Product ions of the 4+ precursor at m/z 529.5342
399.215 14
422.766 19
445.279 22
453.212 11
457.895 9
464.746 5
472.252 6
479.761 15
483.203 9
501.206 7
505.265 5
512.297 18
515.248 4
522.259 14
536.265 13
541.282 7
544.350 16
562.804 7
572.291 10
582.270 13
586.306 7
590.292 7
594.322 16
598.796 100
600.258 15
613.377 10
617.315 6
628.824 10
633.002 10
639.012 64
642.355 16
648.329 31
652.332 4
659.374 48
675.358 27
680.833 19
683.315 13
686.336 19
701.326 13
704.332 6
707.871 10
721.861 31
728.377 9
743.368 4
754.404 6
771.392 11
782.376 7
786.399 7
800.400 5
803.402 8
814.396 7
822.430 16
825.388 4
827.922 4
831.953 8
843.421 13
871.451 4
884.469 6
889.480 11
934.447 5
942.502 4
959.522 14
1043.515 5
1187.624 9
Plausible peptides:
1. TVHDFTVKDIDGKDVALNK - 0.99
Modified residues: none; Molecular formula: C93H151N25O31; Mass error: +3.3 ppm; Bonds covered: 12 of 18; Precursor neutral mass: 2114.108 Da
Assigned peaks: 445.279 (y4), 453.212 (b4), 464.746 (b8++), 522.259 (b9++), 544.350 (y5), 582.270 (b5-H2O), 594.322 (y11++), 639.012 (y17+++), 642.355 (y6-NH3), 659.374 (y6), 683.315 (b6-H2O), 701.326 (b6), 782.376 (b7-H2O), 786.399 (b14++), 800.400 (b7), 831.953 (y15++), 871.451 (b16++), 889.480 (y16++), 942.502 (y9-NH3), 959.522 (y9), 1043.515 (b9), 1187.624 (y11)

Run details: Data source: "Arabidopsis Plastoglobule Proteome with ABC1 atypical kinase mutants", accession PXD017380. Derived from Arabidopsis thaliana. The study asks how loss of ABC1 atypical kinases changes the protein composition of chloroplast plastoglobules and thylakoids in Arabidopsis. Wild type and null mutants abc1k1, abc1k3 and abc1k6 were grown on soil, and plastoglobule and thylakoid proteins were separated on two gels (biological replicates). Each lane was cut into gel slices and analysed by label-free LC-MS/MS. Conditions of this sample: strain: Col-0; time: 2.5 weeks growth; medium: soil, 16 hour photoperiod. Protease: trypsin. Instrument used: Q Exactive.